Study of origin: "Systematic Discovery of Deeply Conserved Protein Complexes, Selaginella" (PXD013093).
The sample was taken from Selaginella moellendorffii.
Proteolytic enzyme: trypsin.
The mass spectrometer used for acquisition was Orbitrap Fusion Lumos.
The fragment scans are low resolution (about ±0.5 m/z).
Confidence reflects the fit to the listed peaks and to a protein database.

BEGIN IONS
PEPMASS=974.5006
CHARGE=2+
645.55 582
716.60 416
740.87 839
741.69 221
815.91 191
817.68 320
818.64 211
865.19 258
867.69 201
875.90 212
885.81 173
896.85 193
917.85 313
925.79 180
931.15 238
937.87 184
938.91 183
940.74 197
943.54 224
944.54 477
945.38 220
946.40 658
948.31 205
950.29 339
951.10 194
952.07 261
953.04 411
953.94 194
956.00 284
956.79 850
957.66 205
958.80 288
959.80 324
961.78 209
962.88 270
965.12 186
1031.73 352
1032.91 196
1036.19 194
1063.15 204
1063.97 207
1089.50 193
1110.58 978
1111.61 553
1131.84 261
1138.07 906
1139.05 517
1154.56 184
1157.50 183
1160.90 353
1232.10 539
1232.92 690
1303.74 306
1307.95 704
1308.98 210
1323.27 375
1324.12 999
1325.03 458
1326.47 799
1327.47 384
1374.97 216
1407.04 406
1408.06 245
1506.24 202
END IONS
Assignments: 1307.95 [y12+], 1232.92 [b11+], 946.40 [y17++], 645.55 [y6+], 716.60 [y7+], 1407.04 [y13+], 1160.90 [y11+], 1031.73 [y10+], 817.68 [y8+], 917.85 [b8+], 1303.74 [b12+], 1131.84 [b10+], 1408.06 [y13+ isotope], 1374.97 [b13+], 818.64 [y8+ isotope], 1308.98 [y12+ isotope], 1506.24 [y14+], 1032.91 [y10+ isotope]
Suggested sequence: GQAWVVFEDVTAATNALR [high, 99%]
Share of listed intensity explained: 29%
Bond coverage: 10 of 17
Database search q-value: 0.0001
Taxon: Selaginella moellendorffii
Order not fixed by the main ion series: Q2-W4, D9-V10, T14-R18